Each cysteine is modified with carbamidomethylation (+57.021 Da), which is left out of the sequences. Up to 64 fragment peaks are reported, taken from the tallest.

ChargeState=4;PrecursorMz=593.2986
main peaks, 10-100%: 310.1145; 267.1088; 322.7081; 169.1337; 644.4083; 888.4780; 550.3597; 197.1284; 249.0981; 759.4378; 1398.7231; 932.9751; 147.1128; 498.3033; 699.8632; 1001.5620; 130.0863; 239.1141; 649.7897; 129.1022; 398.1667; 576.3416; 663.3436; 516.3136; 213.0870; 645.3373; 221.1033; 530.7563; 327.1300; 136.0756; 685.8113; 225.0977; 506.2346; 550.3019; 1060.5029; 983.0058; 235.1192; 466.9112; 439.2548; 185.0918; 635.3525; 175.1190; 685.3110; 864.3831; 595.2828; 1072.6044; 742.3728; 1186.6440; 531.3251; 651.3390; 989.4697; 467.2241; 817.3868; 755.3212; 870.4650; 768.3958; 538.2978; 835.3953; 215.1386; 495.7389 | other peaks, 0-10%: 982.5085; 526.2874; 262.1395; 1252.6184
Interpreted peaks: y1 (147.1128), y2 (262.1395), y4 (531.3251), y5 (644.4083), y5++ (322.7081), y6 (759.4378), y7 (888.4780), y8 (1001.5620), y9 (1072.6044), y10 (1186.6440), y11++ (651.3390), y12 (1398.7231), y12++ (699.8632), y12+++ (466.9112), y13++ (768.3958), y16++ (932.9751), y17++ (982.5085), b2 (310.1145), b4 (506.2346), b7 (835.3953), b11++ (649.7897), b12++ (685.3110), y1-H2O (129.1022), y1-NH3 (130.0863), y7-H2O (870.4650), b7-H2O (817.3868), b17-H2O++ (989.4697), int. PV-CO (169.1337), int. PD-CO (185.0918), int. PV (197.1284), int. PD (213.0870), int. SH (225.0977), int. HP (235.1192), int. PDN (327.1300), int. PDNA (398.1667), int. PVIE (439.2548), int. IESH (467.2241), int. DLRL (498.3033), int. PVIES (526.2874), int. PVIESH (663.3436), b12++ 13C (685.8113), y17++ 13C (983.0058)
Candidate peptides:
1) [Carbamyl]-EHPVIESHPDNALEDLRLDK	99%
Elemental formula: C101H160N30O36 | Monoisotopic mass: 2369.1612 Da | Organism: Homo sapiens | Residues the ladder does not order: E1-H2, I5-S7, R17-L18

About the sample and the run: Sampled organism(s): Homo sapiens. The sample: clinical group: histologically normal; time: adult; material: CD4+ T cells; extract: basic reversed-phase peptide fractionation; method: basic reversed-phase fractionation, LTQ Orbitrap Elite; fraction: 15. Cleaved with trypsin. MS2 fragmentation method: HCD.